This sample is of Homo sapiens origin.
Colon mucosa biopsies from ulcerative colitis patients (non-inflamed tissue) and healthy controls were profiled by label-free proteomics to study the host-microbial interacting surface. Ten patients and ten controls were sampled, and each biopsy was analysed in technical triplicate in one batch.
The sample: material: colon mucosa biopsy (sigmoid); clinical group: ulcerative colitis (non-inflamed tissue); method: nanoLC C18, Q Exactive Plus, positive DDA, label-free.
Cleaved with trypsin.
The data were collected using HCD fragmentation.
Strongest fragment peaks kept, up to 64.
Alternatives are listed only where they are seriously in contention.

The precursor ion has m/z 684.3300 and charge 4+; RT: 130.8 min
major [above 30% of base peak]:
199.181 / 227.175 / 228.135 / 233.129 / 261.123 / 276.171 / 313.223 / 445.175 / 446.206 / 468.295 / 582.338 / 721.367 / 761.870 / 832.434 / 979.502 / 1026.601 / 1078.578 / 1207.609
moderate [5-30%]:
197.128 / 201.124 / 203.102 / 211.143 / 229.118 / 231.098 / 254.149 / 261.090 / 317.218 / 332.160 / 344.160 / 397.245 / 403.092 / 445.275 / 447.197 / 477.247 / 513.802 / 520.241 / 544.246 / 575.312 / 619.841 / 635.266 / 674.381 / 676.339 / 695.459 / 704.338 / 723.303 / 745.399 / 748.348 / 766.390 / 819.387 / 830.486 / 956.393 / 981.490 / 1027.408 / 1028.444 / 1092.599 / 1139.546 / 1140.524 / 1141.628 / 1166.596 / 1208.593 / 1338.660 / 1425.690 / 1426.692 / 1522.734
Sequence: FKPAYNPYTEPSMEVFSYHQGLK as its M+1 isotope 90%
Elemental formula: C128H181N29O36S | Calculated monoisotopic mass: 2732.2945 Da | Bond coverage: 14 of 22 | Protein: Phenylalanine--tRNA ligase alpha subunit (FARSA, Q9Y285) | Residues: 405-427 | Taxon: Homo sapiens
Peak identities: 276.171 (b2), 317.218 (y3), 332.160 (int PAY), 445.175 (int EPSM), 445.275 (y4), 446.206 (int PAYN), 544.246 (int PSMEV), 582.338 (y5), 704.338 (b6-NH3), 721.367 (b6), 745.399 (y6), 761.870 (y13^2), 832.434 (y7), 979.502 (y8), 981.490 (b8), 1078.578 (y9), 1207.609 (y10), 1338.660 (y11), 1425.690 (y12), 1426.692 (y12 13C), 1522.734 (y13)